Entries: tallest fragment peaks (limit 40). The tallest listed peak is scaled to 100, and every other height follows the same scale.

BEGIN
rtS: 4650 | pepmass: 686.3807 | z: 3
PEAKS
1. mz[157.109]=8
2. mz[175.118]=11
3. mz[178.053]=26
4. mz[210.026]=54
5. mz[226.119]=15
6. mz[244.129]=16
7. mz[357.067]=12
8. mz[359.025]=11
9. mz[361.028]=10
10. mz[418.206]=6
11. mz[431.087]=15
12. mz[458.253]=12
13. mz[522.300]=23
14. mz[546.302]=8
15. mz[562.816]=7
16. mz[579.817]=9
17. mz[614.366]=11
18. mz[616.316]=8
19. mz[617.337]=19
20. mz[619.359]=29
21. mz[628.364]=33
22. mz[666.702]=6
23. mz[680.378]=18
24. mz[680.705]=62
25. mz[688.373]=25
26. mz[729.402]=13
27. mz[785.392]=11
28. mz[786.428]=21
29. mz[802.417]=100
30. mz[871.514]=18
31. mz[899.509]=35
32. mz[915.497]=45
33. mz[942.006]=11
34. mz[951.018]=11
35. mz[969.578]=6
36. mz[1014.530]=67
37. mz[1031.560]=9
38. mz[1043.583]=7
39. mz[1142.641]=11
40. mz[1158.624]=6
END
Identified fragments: y1 at 175.118, y3 at 418.206, y4 at 546.302, y5 at 617.337, y6 at 688.373, y7 at 802.417, y8 at 915.497, y8++ at 458.253, y9 at 1043.583, y9++ at 522.300, y10 at 1158.624, y10++ at 579.817, y18++ at 951.018, b6 at 616.316, b7 at 729.402, b8 at 786.428, b9 at 899.509, b10 at 1014.530, b11 at 1142.641, b12++ at 628.364, b18++ at 942.006, y1-H2O at 157.109, y7-NH3 at 785.392, b11-H2O++ at 562.816, b12-H2O++ at 619.359, a9 at 871.514, precursor-H2O+++ at 680.378, precursor-NH3+++ at 680.705, int DK at 244.129
Possible peptides:
1) RPFTGGLGLDKINAAKNER (0.99)
Chemical formula: C89H149N29O27
Monoisotopic mass: 2056.1178 Da
Precursor error: +1.2 ppm
Matched intensity: 79%
Bonds covered: 13 of 18
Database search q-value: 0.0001
Precursor neutral mass: 2056.120 Da

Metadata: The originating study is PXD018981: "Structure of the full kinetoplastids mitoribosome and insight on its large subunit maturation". Species in the dataset: Leishmania tarentolae and Trypanosoma cruzi cruzi. The peptides come from proteins digested with trypsin. The instrument in this experiment was Q Exactive.